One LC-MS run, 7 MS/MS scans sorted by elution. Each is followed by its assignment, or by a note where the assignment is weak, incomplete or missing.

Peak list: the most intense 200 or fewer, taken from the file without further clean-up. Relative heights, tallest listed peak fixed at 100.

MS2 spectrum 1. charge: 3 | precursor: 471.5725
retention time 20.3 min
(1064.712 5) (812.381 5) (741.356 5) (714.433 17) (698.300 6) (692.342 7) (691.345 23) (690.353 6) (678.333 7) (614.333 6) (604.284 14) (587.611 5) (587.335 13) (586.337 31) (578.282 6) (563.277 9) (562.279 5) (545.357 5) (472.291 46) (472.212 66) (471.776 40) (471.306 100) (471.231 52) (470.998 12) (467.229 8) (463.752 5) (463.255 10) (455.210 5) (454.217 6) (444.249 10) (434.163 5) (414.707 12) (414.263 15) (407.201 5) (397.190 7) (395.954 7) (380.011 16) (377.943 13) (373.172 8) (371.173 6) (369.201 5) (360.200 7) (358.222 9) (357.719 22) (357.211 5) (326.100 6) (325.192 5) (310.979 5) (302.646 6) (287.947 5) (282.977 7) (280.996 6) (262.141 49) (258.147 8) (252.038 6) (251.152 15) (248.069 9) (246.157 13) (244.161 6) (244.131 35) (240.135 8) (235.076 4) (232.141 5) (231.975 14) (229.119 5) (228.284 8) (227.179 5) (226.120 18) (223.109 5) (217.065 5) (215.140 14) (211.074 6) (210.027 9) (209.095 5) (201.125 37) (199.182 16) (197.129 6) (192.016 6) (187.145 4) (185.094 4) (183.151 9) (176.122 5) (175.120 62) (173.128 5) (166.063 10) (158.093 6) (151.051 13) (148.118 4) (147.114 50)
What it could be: {"EKETLAHHYER": "80%"}
Ions assigned: y1-NH3+ = 158.093, y1+ = 175.120, y1+ isotope = 176.122, b3-H2O++ = 185.094, b2-H2O+ = 240.135, b2+ = 258.147, y4++ = 302.646, y5++ = 371.173, y3+ = 467.229, y9++ = 578.282, y4+ = 604.284, y5+ = 741.356, y6+ = 812.381

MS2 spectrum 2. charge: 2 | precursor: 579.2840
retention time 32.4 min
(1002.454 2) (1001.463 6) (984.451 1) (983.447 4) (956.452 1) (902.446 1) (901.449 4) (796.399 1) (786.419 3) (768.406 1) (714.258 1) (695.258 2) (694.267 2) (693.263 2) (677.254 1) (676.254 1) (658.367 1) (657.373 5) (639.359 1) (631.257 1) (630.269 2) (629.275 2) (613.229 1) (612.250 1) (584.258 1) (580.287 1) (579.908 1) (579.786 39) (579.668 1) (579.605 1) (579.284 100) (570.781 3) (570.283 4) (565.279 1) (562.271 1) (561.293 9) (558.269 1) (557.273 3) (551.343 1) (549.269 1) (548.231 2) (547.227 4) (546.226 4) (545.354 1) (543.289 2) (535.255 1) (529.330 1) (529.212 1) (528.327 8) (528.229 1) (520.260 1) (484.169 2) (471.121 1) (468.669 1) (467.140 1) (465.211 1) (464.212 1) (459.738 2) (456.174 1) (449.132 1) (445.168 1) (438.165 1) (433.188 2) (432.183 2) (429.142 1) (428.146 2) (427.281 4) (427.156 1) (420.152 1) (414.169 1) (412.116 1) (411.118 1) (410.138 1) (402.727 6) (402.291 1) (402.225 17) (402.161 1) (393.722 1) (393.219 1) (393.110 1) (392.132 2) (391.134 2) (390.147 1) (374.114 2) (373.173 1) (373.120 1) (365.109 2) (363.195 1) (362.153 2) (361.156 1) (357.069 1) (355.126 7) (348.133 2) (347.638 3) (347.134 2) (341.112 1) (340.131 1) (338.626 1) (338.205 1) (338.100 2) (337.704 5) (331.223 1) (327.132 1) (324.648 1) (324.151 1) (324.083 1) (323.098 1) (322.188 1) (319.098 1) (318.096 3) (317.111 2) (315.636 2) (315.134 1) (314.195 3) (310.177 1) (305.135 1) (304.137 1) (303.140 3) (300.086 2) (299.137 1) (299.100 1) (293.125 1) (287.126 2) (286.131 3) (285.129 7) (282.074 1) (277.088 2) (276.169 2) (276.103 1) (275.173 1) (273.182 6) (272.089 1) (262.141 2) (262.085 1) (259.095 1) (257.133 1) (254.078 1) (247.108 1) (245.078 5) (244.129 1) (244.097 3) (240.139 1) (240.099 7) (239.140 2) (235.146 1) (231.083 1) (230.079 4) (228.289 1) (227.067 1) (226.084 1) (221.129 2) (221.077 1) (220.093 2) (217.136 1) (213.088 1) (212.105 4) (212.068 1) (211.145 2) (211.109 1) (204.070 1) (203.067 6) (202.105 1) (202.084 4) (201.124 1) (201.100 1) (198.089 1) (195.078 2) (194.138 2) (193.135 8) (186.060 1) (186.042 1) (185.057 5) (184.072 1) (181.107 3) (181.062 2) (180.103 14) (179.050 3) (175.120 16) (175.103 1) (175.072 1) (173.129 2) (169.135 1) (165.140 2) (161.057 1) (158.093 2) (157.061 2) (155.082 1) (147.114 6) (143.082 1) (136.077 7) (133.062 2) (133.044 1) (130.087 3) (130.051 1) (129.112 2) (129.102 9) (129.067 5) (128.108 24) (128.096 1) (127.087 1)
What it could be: {"[-17.0265]-QQDEETLRR": "85%"}
Elemental formula: C46H76N16O19
Calculated monoisotopic mass: 1156.5473 Da
Precursor mass error: +5.3 ppm
Bonds covered: 7 of 8
Ions assigned: y1-NH3+ = 158.093, y1+ = 175.120, a2+ = 212.105, b2+ = 240.099, y4++ = 273.182, y2-NH3+ = 314.195, a3+ = 327.132, y2+ = 331.223, y5++ = 337.704, b3-NH3+ = 338.100, y5++ isotope = 338.205, b3+ = 355.126, y6-H2O++ = 393.219, y6-H2O++ isotope = 393.722, y6++ = 402.225, y6++ isotope = 402.727, y3-NH3+ = 427.281, a4+ = 456.174, y7++ = 459.738, b4-NH3+ = 467.140, b4+ = 484.169, y4-NH3+ = 528.327, y4-NH3+ isotope = 529.330, y4+ = 545.354, p-H2O++ = 570.283, p-H2O++ isotope = 570.781, p++ = 579.284, p++ isotope = 579.786, p++ 2nd isotope = 580.287, y5-NH3+ = 657.373, b6+ = 714.258, y6-NH3+ = 786.419, y7-NH3+ = 901.449, y7-NH3+ isotope = 902.446, b8+ = 983.447, b8+ isotope = 984.451

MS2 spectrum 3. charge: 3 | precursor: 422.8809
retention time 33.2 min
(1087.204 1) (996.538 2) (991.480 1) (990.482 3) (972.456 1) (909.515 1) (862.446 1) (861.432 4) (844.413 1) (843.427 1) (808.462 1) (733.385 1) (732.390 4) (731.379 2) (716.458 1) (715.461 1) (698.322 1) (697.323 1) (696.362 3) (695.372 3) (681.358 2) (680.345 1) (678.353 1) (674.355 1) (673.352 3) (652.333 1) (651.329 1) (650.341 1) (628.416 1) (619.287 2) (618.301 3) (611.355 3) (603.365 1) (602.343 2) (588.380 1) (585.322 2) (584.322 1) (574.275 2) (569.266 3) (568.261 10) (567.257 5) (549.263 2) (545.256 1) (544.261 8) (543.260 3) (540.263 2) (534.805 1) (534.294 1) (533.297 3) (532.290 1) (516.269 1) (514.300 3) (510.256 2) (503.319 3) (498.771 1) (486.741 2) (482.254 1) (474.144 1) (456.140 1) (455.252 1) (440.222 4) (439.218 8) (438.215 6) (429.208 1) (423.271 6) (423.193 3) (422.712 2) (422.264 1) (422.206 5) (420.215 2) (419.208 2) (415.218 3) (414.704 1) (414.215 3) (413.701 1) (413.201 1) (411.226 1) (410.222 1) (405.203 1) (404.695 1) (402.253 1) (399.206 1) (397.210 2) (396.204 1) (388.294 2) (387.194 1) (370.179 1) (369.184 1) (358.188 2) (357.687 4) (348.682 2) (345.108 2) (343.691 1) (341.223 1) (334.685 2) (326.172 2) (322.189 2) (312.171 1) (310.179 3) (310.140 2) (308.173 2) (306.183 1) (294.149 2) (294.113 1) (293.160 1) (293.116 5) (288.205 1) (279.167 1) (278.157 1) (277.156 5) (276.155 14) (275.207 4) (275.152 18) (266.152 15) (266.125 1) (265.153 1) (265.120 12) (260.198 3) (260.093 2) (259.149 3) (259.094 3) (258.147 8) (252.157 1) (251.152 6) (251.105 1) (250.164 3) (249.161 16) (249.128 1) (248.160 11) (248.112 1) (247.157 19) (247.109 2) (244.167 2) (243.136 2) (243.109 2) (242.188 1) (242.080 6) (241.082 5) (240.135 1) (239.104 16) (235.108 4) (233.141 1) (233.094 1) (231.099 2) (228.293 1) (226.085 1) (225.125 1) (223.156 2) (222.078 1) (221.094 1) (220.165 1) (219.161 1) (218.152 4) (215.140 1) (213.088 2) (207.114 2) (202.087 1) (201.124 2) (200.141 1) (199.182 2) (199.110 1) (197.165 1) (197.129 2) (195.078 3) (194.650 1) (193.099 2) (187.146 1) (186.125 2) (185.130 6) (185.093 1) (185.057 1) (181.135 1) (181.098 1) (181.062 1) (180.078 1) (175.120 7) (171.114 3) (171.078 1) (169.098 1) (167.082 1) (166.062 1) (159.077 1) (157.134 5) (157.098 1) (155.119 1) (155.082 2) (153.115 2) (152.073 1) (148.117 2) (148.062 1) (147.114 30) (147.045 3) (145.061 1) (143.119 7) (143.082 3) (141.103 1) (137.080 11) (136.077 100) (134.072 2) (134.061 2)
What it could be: {"LYEENDDLKK": "75%"}
Ions assigned: immonium Y = 136.077, immonium Y isotope = 137.080, y1+ = 147.114, y1+ isotope = 148.117, y3++ = 194.650, a2+ = 249.161, a2+ isotope = 250.164, y2+ = 275.207, y6-H2O++ = 357.687, y6-H2O++ isotope = 358.188, y3+ = 388.294, int(ENDD) = 474.144, y8-H2O++ = 486.741, y4+ = 503.319, y9-H2O++ = 568.261, y6+ = 732.390, y7-H2O+ = 843.427, y7-NH3+ = 844.413, y7+ = 861.432, y8-H2O+ = 972.456, y8+ = 990.482, y8+ isotope = 991.480

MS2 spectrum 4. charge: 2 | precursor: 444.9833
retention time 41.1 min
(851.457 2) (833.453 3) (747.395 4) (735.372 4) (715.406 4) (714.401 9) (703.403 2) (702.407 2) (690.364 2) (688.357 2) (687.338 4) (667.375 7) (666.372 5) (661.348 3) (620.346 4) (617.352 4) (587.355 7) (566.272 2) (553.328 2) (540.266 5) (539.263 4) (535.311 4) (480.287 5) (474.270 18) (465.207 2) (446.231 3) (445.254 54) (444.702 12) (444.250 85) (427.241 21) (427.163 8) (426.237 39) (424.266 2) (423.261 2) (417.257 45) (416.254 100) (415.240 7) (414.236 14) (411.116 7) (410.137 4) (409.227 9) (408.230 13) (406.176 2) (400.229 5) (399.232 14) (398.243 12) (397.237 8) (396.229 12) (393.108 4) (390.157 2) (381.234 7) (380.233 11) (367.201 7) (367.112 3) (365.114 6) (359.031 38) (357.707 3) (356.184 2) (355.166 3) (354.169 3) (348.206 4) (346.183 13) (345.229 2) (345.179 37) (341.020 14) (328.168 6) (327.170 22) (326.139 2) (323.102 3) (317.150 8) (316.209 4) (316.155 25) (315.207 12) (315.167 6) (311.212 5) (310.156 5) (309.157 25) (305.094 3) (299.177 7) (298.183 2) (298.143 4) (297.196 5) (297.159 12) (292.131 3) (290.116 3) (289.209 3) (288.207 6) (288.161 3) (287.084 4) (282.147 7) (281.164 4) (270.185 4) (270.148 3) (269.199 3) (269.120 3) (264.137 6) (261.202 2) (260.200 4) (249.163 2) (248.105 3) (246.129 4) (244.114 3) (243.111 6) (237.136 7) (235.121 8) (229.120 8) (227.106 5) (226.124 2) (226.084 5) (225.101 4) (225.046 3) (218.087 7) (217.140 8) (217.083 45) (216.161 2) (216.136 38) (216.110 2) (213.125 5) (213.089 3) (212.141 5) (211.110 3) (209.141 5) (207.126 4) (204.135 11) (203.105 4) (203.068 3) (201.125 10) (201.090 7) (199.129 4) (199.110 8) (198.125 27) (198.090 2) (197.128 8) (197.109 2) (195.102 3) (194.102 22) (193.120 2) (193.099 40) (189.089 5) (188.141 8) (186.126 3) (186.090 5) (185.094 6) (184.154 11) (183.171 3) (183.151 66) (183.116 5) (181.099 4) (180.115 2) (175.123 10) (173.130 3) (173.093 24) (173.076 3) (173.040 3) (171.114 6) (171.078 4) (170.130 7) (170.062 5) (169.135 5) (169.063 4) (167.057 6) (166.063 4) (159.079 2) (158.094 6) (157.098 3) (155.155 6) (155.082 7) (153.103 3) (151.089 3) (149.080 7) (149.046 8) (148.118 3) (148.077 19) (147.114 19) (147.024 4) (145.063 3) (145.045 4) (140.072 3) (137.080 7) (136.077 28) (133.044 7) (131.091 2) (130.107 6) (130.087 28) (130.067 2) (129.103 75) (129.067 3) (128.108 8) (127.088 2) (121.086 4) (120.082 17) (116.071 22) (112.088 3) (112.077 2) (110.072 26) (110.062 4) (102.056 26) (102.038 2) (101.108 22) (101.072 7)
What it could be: no reliable match

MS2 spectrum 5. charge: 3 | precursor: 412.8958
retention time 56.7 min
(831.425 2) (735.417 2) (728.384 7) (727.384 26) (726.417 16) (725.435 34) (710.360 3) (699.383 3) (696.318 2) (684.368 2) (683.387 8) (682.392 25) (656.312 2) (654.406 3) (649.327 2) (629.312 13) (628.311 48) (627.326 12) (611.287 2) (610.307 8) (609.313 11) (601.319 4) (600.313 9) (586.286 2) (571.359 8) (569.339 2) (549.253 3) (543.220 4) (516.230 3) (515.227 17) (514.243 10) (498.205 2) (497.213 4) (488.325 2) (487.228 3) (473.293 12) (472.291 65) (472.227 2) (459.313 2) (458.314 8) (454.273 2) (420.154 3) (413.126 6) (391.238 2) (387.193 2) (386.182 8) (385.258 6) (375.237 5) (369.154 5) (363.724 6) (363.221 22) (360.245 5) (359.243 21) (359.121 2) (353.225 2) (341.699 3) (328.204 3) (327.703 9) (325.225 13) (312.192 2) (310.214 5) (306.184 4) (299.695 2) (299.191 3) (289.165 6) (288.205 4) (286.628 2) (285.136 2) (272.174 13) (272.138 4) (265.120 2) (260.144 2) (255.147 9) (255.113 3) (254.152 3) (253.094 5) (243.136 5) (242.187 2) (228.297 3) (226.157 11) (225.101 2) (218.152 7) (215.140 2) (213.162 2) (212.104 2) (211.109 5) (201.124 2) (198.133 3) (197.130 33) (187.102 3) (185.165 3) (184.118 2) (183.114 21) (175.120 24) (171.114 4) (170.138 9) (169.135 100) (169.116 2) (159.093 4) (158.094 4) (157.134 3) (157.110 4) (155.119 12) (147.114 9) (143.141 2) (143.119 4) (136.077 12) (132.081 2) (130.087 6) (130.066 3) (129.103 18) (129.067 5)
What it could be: no peptide assigned

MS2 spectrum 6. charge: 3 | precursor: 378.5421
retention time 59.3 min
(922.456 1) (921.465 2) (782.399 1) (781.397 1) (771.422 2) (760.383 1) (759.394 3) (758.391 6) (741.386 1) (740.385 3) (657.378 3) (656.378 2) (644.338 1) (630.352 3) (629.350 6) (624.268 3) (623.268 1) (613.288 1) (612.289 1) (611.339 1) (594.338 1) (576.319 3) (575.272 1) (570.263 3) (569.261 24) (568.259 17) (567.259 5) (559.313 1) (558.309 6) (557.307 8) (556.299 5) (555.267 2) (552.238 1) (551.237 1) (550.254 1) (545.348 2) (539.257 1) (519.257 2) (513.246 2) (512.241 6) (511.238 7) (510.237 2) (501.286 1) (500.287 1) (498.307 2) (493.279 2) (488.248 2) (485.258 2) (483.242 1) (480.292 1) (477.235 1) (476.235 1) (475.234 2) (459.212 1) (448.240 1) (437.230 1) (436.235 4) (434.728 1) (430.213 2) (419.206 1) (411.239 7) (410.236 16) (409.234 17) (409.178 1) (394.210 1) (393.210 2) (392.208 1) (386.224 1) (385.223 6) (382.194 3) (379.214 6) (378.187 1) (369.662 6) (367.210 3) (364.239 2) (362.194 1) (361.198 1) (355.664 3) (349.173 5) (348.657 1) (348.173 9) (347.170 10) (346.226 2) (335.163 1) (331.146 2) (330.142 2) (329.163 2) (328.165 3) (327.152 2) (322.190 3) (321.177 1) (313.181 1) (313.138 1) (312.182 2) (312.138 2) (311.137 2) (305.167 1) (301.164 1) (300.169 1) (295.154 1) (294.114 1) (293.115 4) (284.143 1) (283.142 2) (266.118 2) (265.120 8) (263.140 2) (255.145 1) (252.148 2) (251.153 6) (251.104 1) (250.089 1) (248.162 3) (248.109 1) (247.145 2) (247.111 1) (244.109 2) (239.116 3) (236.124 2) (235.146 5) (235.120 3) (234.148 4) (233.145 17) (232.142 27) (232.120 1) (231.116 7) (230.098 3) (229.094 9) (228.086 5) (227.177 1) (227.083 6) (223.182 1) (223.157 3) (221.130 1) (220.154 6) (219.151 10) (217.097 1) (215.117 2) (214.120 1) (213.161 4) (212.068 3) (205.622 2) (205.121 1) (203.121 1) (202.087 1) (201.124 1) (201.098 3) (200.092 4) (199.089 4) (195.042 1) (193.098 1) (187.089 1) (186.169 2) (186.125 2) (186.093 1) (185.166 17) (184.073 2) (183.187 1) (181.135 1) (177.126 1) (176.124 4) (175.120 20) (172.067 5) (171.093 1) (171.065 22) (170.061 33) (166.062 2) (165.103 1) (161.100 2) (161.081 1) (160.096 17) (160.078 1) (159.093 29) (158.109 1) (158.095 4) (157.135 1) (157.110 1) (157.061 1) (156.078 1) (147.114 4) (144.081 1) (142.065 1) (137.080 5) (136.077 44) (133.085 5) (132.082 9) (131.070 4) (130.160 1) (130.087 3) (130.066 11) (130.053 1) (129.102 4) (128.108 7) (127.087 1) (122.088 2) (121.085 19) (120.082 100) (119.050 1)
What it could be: {"IVYEMLHTK": "98%"}
Elemental formula: C52H84N12O14S
Calculated monoisotopic mass: 1132.5951 Da
Precursor mass error: +8.3 ppm
Bonds covered: 7 of 8
Ions assigned: y1-H2O+ = 129.102, y1-NH3+ = 130.087, immonium Y = 136.077, immonium Y isotope = 137.080, y1+ = 147.114, a2+ = 185.166, a2+ isotope = 186.169, b2+ = 213.161, y2+ = 248.162, y3-H2O+ = 367.210, y3+ = 385.223, y3+ isotope = 386.224, b7-H2O++ = 434.728, y4-H2O+ = 480.292, y4+ = 498.307, y5-H2O+ = 611.339, y5+ = 629.350, y5+ isotope = 630.352, y6-H2O+ = 740.385, y6-H2O+ isotope = 741.386, y6+ = 758.391, y6+ isotope = 759.394, y7+ = 921.465

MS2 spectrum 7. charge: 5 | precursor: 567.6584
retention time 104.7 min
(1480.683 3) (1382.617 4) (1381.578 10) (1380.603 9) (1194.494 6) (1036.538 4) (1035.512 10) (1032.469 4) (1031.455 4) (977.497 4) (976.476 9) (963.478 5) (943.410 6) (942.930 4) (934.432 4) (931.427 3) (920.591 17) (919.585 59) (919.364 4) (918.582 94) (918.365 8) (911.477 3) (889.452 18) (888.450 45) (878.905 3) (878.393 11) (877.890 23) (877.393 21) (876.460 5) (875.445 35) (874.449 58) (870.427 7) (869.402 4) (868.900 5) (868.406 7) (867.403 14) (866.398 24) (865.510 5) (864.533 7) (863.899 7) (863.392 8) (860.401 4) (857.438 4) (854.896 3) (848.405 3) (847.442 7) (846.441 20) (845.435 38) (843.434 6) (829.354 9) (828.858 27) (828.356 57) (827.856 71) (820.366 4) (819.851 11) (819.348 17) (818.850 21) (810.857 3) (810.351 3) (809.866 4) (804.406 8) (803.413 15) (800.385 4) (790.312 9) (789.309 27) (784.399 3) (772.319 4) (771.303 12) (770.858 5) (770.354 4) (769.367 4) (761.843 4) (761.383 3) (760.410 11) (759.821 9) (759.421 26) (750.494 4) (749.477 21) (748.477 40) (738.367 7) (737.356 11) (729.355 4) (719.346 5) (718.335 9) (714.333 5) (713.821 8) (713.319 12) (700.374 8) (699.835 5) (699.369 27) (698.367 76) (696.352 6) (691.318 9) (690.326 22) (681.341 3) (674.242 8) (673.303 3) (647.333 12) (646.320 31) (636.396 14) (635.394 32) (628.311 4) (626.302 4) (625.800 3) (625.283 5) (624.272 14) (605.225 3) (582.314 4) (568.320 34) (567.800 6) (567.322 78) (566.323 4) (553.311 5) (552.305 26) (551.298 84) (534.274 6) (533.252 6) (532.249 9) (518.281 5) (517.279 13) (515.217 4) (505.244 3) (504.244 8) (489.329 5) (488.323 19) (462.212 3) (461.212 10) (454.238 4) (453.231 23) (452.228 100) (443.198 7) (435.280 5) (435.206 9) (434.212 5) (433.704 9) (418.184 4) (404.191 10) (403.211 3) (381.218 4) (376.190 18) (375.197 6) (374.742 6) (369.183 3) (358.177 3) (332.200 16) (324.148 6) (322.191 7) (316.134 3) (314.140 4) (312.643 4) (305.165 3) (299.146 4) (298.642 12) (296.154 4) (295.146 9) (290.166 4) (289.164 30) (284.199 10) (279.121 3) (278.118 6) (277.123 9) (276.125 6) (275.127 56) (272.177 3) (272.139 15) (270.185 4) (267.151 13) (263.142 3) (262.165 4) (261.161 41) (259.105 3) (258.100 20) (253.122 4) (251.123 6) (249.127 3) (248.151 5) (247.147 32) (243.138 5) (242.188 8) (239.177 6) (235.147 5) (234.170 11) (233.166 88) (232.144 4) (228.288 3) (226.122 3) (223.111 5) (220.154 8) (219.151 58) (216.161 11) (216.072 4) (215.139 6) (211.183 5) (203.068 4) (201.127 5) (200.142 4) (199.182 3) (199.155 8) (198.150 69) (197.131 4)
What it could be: none found
Part of the spectrum fits: FIALWENNK (2+, m/z 567.80): b2+ = 261.161, b3+ = 332.200, y3+ = 375.197, y4+ = 504.244, y5+ = 690.326, b7+ = 874.449

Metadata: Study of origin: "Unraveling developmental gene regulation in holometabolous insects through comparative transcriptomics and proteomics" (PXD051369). The sample comes from Bombyx mori. Sample details: material: whole animal; time: egg, freshly laid (white); stage: egg. Cleavage enzyme: trypsin. Instrument = Orbitrap Exploris 480; fragmentation = HCD.